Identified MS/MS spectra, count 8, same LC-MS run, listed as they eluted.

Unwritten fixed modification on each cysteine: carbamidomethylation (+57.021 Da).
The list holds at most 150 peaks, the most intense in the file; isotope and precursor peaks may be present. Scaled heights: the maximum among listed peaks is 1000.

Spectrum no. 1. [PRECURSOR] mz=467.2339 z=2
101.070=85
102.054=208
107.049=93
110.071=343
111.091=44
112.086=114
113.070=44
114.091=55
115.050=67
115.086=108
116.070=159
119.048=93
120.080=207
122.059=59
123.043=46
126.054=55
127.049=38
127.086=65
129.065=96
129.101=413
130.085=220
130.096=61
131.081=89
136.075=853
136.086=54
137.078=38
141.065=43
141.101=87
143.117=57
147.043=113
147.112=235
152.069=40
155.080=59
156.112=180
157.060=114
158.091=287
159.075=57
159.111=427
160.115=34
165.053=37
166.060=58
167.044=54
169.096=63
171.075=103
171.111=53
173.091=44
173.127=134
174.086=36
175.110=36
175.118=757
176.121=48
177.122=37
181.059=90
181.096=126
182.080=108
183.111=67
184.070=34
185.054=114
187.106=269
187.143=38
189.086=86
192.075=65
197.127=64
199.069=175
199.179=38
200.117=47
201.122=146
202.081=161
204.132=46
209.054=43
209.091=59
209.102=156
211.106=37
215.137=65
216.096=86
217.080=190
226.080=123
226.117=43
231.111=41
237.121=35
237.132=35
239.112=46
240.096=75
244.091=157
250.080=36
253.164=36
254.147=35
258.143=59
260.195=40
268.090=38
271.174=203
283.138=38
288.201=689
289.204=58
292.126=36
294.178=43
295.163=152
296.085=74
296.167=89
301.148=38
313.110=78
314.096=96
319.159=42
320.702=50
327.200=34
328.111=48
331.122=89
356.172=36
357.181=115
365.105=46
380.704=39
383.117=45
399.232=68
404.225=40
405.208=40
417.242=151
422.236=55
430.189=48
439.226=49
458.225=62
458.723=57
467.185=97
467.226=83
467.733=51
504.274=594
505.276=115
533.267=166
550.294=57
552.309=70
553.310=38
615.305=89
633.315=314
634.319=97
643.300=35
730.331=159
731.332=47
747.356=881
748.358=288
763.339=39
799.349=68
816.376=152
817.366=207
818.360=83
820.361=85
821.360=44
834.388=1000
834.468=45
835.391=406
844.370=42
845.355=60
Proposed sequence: VSNESELR
Match probability: 99%
Matched intensity: 51%
Bond coverage: 7 of 7
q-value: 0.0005
Assignments:
  102.054 immonium E
  112.086 immonium R-NH3
  158.091 y1-NH3
  159.111 a2
  160.115 a2 isotope
  169.096 b2-H2O
  174.086 internal SN-CO
  175.118 y1
  176.121 y1 isotope
  184.070 internal SN-H2O
  187.106 b2
  189.086 internal ES-CO
  199.069 internal ES-H2O
  202.081 internal SN
  216.096 internal NE-CO
  217.080 internal ES
  226.080 internal NE-H2O
  244.091 internal NE
  271.174 y2-NH3
  283.138 b3-H2O
  288.201 y2
  289.204 y2 isotope
  301.148 b3
  313.110 internal SNE-H2O
  331.122 internal SNE
  399.232 y3-H2O
  417.242 y3
  430.189 b4
  458.225 prec-H2O^2
  458.723 prec-H2O^2 isotope
  504.274 y4
  505.276 y4 isotope
  615.305 y5-H2O
  633.315 y5
  634.319 y5 isotope
  730.331 y6-NH3
  731.332 y6-NH3 isotope
  747.356 y6
  748.358 y6 isotope
  816.376 y7-H2O
  817.366 y7-NH3
  834.388 y7
  835.391 y7 isotope

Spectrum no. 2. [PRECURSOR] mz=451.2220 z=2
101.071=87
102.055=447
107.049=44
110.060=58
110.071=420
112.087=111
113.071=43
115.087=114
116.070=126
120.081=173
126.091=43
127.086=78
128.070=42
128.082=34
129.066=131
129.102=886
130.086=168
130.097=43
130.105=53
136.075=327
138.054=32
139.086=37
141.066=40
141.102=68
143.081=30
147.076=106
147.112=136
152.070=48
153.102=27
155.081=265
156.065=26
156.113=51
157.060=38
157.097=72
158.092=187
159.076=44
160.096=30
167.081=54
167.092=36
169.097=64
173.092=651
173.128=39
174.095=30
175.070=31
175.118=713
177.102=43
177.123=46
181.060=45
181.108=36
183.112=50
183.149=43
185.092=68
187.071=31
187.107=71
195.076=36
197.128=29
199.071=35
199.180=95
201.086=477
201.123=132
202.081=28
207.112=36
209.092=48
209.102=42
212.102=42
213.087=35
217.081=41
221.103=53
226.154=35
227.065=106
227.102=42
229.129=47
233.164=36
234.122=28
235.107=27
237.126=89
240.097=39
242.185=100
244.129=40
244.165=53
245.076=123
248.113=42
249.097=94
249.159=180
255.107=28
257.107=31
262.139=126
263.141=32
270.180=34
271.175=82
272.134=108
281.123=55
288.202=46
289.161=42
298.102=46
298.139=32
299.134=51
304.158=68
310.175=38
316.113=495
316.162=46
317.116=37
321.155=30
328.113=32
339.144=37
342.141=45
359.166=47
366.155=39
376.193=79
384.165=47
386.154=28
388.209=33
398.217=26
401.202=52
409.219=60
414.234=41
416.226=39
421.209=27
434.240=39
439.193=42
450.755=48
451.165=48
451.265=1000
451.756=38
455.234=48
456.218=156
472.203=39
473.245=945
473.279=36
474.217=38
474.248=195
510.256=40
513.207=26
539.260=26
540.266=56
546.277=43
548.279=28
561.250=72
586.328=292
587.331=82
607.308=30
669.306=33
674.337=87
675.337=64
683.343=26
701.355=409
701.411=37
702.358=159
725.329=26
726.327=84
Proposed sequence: AEDLPSNR
Match probability: 99%
Matched intensity: 39%
Bond coverage: 6 of 7
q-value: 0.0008
Assignments:
  102.055 immonium E
  112.087 immonium R-NH3
  158.092 y1-NH3
  173.092 a2
  174.095 a2 isotope
  175.118 y1
  201.086 b2
  237.126 y4^2
  272.134 y2-NH3
  281.123 internal PSN-H2O
  289.161 y2
  298.102 b3-H2O
  299.134 internal PSN
  316.113 b3
  317.116 b3 isotope
  359.166 y3-NH3
  376.193 y3
  455.234 y4-H2O
  456.218 y4-NH3
  473.245 y4
  474.248 y4 isotope
  586.328 y5
  587.331 y5 isotope
  683.343 y6-H2O
  701.355 y6
  702.358 y6 isotope

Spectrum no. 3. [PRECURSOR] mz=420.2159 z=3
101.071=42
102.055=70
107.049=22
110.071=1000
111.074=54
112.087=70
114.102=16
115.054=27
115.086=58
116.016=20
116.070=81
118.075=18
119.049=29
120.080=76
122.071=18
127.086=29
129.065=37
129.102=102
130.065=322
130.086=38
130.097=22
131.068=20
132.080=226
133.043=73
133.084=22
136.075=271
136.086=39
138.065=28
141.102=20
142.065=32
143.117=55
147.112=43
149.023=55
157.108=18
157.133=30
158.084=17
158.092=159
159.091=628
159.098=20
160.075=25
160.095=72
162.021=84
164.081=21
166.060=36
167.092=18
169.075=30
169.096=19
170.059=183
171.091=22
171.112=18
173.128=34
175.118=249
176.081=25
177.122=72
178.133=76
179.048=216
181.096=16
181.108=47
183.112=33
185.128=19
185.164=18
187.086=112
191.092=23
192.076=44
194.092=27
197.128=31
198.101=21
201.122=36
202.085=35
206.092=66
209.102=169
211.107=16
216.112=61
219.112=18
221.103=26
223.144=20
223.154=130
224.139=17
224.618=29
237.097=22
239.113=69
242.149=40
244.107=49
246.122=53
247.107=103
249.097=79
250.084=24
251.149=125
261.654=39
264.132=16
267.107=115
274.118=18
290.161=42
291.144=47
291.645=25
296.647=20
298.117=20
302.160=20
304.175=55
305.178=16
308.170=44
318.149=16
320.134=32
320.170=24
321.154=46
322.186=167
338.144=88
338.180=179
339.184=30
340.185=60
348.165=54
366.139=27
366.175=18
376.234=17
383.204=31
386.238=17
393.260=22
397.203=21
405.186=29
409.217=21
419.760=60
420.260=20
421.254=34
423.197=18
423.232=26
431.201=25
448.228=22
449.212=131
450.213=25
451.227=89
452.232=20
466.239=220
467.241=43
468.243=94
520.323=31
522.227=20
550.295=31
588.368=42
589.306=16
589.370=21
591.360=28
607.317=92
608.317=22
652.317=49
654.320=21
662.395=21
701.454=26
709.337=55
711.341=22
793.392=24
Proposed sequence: LAHEVGWQYR
Match probability: 99%
Matched intensity: 52%
Bond coverage: 8 of 9
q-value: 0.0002
Assignments:
  101.071 immonium Q
  102.055 immonium E
  110.071 immonium H
  111.074 immonium H isotope
  112.087 immonium R-NH3
  136.075 immonium Y
  157.108 y1-H2O
  157.133 a2
  158.092 y1-NH3
  159.091 immonium W
  160.095 immonium W isotope
  175.118 y1
  181.108 internal AH-CO
  185.128 b2
  209.102 internal AH
  216.112 internal GW-CO
  239.113 internal HE-CO
  244.107 internal GW
  249.097 internal HE-H2O
  267.107 internal HE
  304.175 b3-H2O
  305.178 b3-H2O isotope
  318.149 y4-NH3^2
  320.134 internal AHE-H2O
  320.170 y2-H2O
  321.154 y2-NH3
  322.186 b3
  338.144 internal AHE
  338.180 y2
  339.184 y2 isotope
  348.165 internal HEV-H2O
  366.175 internal HEV
  397.203 b7^2
  423.197 internal HEVG
  423.232 a4
  448.228 y3-H2O
  449.212 y3-NH3
  450.213 y3-NH3 isotope
  451.227 b4
  452.232 b4 isotope
  466.239 y3
  467.241 y3 isotope
  550.295 b5
  589.306 b6-H2O
  607.317 b6
  608.317 b6 isotope
  652.317 y4
  709.337 y5
  793.392 b7

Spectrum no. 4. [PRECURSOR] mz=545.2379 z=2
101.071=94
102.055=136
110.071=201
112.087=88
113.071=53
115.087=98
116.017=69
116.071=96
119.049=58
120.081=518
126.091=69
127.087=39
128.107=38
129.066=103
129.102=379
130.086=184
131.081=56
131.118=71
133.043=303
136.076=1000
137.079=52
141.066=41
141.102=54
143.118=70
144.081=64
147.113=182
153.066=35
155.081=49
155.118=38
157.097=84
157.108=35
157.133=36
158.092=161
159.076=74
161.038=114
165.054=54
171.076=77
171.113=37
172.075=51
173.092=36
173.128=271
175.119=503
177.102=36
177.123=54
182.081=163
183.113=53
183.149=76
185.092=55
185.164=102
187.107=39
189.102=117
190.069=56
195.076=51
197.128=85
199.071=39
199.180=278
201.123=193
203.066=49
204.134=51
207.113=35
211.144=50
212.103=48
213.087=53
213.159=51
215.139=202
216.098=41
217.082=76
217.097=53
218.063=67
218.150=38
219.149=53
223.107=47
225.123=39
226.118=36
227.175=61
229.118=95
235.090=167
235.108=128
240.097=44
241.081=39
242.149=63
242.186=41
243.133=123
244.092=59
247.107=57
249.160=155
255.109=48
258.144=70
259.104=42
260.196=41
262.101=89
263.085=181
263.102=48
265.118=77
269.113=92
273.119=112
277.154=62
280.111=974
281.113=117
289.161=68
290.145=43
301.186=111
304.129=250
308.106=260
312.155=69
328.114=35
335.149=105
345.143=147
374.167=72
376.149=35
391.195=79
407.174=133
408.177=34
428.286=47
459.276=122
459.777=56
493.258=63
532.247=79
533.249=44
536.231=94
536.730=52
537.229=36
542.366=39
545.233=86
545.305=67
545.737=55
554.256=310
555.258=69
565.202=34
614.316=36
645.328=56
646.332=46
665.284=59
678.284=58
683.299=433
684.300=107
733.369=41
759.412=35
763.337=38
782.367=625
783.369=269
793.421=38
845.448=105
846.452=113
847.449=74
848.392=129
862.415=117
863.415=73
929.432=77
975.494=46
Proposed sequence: CFVEYTDR
Match probability: 99%
Matched intensity: 45%
Bond coverage: 7 of 7
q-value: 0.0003
Assignments:
  102.055 immonium E
  112.087 immonium R-NH3
  120.081 immonium F
  133.043 a1
  136.076 immonium Y
  137.079 immonium Y isotope
  157.108 y1-H2O
  158.092 y1-NH3
  175.119 y1
  199.071 internal TD-H2O
  201.123 internal VE-CO
  217.082 internal TD
  229.118 internal VE
  247.107 internal YT-H2O
  265.118 internal YT
  273.119 y2-NH3
  280.111 a2
  281.113 a2 isotope
  290.145 y2
  308.106 b2
  374.167 y3-NH3
  391.195 y3
  407.174 b3
  408.177 b3 isotope
  536.231 prec-H2O^2
  536.730 prec-H2O^2 isotope
  537.229 prec-H2O^2 2nd isotope
  545.233 prec^2
  545.737 prec^2 isotope
  554.256 y4
  555.258 y4 isotope
  665.284 y5-H2O
  683.299 y5
  684.300 y5 isotope
  782.367 y6
  783.369 y6 isotope
  929.432 y7

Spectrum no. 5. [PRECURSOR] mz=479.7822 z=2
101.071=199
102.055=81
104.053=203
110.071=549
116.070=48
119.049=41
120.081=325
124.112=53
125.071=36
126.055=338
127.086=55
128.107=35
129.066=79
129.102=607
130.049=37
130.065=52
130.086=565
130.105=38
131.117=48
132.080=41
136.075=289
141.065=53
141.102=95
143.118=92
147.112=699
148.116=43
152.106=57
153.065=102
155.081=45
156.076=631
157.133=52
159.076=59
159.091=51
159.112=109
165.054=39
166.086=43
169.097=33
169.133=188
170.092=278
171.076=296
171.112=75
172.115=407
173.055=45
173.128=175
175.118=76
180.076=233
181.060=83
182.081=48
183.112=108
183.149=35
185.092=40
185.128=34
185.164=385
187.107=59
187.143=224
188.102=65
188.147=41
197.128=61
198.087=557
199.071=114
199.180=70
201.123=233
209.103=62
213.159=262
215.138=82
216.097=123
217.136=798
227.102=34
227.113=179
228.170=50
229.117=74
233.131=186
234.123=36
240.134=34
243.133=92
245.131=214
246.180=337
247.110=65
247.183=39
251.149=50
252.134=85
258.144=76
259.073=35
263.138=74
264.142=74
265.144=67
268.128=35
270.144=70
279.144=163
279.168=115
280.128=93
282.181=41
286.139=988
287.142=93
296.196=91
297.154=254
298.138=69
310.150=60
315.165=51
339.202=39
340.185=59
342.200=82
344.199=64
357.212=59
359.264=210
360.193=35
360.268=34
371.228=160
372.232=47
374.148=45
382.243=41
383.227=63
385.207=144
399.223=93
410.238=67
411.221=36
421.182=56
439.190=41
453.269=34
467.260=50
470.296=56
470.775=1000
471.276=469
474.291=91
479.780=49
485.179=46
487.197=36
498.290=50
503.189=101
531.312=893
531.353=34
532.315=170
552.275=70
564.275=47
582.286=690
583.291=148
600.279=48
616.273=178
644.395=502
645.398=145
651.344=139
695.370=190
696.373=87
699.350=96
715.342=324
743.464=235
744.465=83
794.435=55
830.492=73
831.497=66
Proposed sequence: QSVLGDLVK
Match probability: 99%
Matched intensity: 46%
Bond coverage: 8 of 8
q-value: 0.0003
Assignments:
  101.071 a1
  129.102 y1-H2O
  130.086 y1-NH3
  147.112 y1
  148.116 y1 isotope
  188.102 a2
  198.087 b2-H2O
  199.071 b2-NH3
  216.097 b2
  228.170 y2-H2O
  246.180 y2
  247.183 y2 isotope
  286.139 internal LGD
  287.142 internal LGD isotope
  297.154 b3-H2O
  298.138 b3-NH3
  315.165 b3
  357.212 internal SVLG
  359.264 y3
  360.268 y3 isotope
  385.207 internal VLGD
  399.223 internal LGDL
  410.238 b4-H2O
  411.221 b4-NH3
  467.260 b5-H2O
  470.775 prec-H2O^2
  471.276 prec-H2O^2 isotope
  474.291 y4
  479.780 prec^2
  531.312 y5
  532.315 y5 isotope
  582.286 b6-H2O
  583.291 b6-H2O isotope
  644.395 y6
  645.398 y6 isotope
  695.370 b7-H2O
  696.373 b7-H2O isotope
  743.464 y7
  744.465 y7 isotope
  794.435 b8-H2O
  830.492 y8
  831.497 y8 isotope

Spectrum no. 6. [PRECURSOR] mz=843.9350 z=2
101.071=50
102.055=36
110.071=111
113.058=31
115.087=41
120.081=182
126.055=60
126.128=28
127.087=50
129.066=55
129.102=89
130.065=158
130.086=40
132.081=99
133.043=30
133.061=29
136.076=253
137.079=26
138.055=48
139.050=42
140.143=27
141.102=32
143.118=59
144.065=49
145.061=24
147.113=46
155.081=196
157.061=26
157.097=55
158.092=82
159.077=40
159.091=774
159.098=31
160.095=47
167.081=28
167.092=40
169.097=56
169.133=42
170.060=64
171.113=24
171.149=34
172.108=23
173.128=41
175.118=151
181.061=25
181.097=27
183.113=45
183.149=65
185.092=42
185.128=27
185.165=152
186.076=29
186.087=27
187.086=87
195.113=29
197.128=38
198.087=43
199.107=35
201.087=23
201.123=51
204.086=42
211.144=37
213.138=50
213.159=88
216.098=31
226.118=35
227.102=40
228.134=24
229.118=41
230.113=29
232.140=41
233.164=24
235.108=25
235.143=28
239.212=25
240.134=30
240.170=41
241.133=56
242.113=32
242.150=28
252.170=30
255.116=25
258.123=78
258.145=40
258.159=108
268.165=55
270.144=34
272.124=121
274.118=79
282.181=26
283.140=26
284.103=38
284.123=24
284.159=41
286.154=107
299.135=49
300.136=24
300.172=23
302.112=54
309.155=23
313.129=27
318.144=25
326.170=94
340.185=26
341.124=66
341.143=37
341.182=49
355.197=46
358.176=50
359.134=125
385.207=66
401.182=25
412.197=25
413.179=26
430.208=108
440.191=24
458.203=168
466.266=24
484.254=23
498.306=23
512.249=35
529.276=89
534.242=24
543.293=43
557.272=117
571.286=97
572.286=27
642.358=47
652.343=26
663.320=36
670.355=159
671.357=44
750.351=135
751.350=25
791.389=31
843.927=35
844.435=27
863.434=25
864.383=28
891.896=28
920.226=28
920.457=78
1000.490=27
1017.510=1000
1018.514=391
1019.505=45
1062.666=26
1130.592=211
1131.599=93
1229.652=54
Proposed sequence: VGDWVLPGISSAGSWR
Match probability: 99%
Matched intensity: 46%
Bond coverage: 10 of 15
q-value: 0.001
Assignments:
  129.102 a2
  157.097 b2
  158.092 y1-NH3
  159.091 immonium W
  160.095 immonium W isotope
  175.118 y1
  198.087 internal SAG-H2O
  216.098 internal SAG
  240.134 internal GIS-H2O
  258.145 internal GIS
  268.165 internal LPG
  272.124 b3
  355.197 internal PGIS
  359.134 internal GDW
  401.182 internal DWV
  430.208 a4
  440.191 b4-H2O
  458.203 b4
  529.276 a5
  557.272 b5
  642.358 a6
  652.343 b6-H2O
  663.320 y6
  670.355 b6
  671.357 b6 isotope
  750.351 y7
  751.350 y7 isotope
  843.927 prec^2
  844.435 prec^2 isotope
  863.434 y8
  920.457 y9
  1000.490 y10-NH3
  1017.510 y10
  1018.514 y10 isotope
  1130.592 y11
  1131.599 y11 isotope
  1229.652 y12

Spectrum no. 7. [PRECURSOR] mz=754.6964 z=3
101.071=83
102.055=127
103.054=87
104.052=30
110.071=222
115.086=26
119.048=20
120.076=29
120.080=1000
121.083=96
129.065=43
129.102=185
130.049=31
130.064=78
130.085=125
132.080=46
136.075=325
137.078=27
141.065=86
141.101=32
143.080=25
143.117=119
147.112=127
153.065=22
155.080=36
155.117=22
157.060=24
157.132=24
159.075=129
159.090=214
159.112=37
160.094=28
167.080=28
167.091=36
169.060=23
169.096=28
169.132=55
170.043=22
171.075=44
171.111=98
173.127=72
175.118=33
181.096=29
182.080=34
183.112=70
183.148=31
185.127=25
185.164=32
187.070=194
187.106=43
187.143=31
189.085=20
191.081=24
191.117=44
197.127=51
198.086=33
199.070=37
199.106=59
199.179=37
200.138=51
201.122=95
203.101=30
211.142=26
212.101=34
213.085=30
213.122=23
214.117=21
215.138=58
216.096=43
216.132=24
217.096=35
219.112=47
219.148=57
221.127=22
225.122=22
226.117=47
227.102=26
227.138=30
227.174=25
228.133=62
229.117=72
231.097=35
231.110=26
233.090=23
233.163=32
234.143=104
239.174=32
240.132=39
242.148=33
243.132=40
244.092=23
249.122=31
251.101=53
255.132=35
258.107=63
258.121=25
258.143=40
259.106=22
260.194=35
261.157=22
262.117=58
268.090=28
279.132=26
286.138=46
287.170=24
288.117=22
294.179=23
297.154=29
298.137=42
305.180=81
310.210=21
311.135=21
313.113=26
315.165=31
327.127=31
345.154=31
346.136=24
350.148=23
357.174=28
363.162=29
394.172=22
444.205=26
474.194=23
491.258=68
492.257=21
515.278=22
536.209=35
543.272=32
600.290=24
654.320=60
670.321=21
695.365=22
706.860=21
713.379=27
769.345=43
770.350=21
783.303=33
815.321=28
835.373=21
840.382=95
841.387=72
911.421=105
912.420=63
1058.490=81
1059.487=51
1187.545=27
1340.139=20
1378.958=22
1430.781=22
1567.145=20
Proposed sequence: GEVSGIGIFNTEFAADYWASK
Match probability: 99%
Matched intensity: 61%
Bond coverage: 14 of 20
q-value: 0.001
Assignments:
  102.055 immonium E
  115.086 internal AA-CO
  120.080 immonium F
  121.083 immonium F isotope
  129.102 y1-H2O
  130.085 y1-NH3
  136.075 immonium Y
  137.078 immonium Y isotope
  143.080 internal AA
  143.117 internal GI-CO
  147.112 y1
  159.075 a2
  159.090 immonium W
  159.112 internal VS-CO
  160.094 immonium W isotope
  169.060 b2-H2O
  169.096 internal VS-H2O
  171.111 internal GI
  187.070 b2
  187.106 internal VS
  191.117 internal FA-CO
  198.086 internal NT-H2O
  201.122 internal EV-CO
  203.101 internal TE-CO
  213.085 internal TE-H2O
  216.096 internal NT
  216.132 y2-H2O
  219.112 internal FA
  228.133 internal GIG
  229.117 internal EV
  231.097 internal TE
  233.163 internal IF-CO
  234.143 y2
  258.107 internal AAD
  258.121 internal WA
  258.143 a3
  261.157 internal IF
  262.117 internal FN
  286.138 b3
  287.170 y3-H2O
  305.180 y3
  315.165 internal SGIG
  345.154 internal WAS
  350.148 internal YW
  363.162 internal FNT
  491.258 y4
  492.257 y4 isotope
  515.278 a6
  536.209 internal ADYW
  543.272 b6
  600.290 b7
  654.320 y5
  695.365 b8-H2O
  713.379 b8
  769.345 y6
  770.350 y6 isotope
  840.382 y7
  841.387 y7 isotope
  911.421 y8
  912.420 y8 isotope
  1058.490 y9
  1059.487 y9 isotope

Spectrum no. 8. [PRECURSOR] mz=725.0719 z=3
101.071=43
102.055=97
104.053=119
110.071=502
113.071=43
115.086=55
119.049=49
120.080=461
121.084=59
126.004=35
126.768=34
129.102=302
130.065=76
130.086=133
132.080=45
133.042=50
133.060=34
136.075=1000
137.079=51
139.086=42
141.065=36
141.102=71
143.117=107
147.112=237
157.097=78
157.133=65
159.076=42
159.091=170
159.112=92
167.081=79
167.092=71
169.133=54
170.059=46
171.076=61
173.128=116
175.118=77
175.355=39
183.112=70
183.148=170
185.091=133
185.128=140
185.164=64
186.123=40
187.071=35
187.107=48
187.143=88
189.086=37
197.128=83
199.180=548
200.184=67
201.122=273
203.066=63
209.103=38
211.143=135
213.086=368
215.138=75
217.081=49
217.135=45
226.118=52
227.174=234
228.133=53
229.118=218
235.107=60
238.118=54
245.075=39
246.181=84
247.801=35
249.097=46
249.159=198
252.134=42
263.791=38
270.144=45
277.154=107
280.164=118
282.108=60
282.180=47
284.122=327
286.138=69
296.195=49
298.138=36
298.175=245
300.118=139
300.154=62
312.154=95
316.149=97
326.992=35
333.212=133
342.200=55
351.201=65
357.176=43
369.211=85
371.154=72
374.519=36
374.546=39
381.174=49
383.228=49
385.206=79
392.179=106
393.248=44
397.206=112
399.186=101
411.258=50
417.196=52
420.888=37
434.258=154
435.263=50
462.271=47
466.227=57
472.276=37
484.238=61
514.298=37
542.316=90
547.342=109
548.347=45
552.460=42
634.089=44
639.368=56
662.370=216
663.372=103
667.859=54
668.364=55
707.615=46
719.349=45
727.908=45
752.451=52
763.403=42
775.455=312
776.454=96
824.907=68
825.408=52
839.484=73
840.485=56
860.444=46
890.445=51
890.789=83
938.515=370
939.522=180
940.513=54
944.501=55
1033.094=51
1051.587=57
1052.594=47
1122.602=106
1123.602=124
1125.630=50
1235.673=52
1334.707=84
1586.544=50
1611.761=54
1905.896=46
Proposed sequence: LILDSPLSPDALYLDLTSVK
Match probability: 99%
Matched intensity: 46%
Bond coverage: 14 of 19
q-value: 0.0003
Assignments:
  129.102 y1-H2O
  130.086 y1-NH3
  136.075 immonium Y
  137.079 immonium Y isotope
  147.112 y1
  199.180 a2
  200.184 a2 isotope
  227.174 b2
  246.181 y2
  280.164 internal SPL-H2O
  282.108 internal DSP-H2O
  284.122 internal PDA
  298.138 internal LDS-H2O
  298.175 internal SPL
  300.118 internal DSP
  300.154 internal DAL
  316.149 internal LDS
  333.212 y3
  342.200 internal ILD
  371.154 internal SPDA
  385.206 internal SPLS
  392.179 internal YLD
  397.206 internal PDAL
  417.196 internal DLTS
  434.258 y4
  435.263 y4 isotope
  542.316 b5
  547.342 y5
  548.347 y5 isotope
  639.368 b6
  662.370 y6
  663.372 y6 isotope
  667.859 y12^2
  668.364 y12^2 isotope
  752.451 b7
  775.455 y7
  776.454 y7 isotope
  839.484 b8
  840.485 b8 isotope
  938.515 y8
  939.522 y8 isotope
  1122.602 b11
  1123.602 b11 isotope
  1235.673 b12
  1334.707 y12

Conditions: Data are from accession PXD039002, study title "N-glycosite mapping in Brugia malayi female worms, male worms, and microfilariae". The origin of the sample is Brugia malayi. Conditions of this sample: material: microfilariae; time: microfilariae; treatment: PNGase F deglycosylation in 18O water; extract: total tryptic peptides (no enrichment). Digest: trypsin. Tandem mass spectra were obtained on Q Exactive by means of HCD fragmentation.